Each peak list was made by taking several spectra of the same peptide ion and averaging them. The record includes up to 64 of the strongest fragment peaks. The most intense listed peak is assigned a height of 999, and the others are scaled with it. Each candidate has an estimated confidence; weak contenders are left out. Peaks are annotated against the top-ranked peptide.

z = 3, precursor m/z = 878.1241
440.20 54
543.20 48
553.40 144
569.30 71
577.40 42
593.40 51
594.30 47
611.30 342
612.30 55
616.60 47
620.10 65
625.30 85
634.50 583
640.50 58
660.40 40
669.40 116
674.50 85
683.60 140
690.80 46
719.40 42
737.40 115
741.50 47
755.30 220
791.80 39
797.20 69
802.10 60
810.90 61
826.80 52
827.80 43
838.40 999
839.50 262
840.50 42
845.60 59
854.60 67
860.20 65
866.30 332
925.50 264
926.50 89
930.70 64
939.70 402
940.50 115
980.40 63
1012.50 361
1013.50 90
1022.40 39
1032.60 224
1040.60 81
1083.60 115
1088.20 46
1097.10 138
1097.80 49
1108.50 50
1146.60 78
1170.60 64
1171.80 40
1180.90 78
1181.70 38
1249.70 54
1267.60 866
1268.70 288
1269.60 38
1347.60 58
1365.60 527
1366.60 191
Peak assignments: y5 = 553.40, y7 = 741.50, y8 = 838.40, y9 = 925.50, y10 = 1012.50, y11 = 1083.60, y12 = 1170.60, y13 = 1267.60, y13(2+) = 634.50, y14(2+) = 690.80, y19(2+) = 939.70, y21(2+) = 1032.60, y22(2+) = 1097.10, y23(2+) = 1146.60, b4 = 440.20, b5 = 569.30, b7 = 755.30, b9 = 980.40, b10 = 1108.50, b13 = 1365.60, b13(2+) = 683.60, b16(2+) = 810.90, b17(2+) = 854.60, b21(2+) = 1040.60, b7-H2O = 737.40, b13-H2O = 1347.60, b13-H2O(2+) = 674.50, y13-H2O(2+) or b19-H2O(3+) = 625.30, y8+i = 839.50, y9+i = 926.50, y10+i = 1013.50, y13+i = 1268.70, b13+i = 1366.60
First choice: Q[Gln->pyro-Glu]TKVEGEPQKGSIPSASSPTSPALPR [99%]
PTMs: cyclisation to pyroglutamate on Q1 | Matched intensity: 75% | Backbone bonds with an ion: 15 of 25 | From protein: SH3 and multiple ankyrin repeat domains protein 1 (Shank1, Q9WV48) | Residues: 1121-1146 | Species: Rattus norvegicus | Order not fixed by the main ion series: Q1-K3, G6-E7, P8-Q9, G11-S12, T20-S21, P22-R26

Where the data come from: Source species: Rattus norvegicus. The method of fragmentation was CID. Low-resolution MS/MS; allow 0.5 m/z on fragment masses.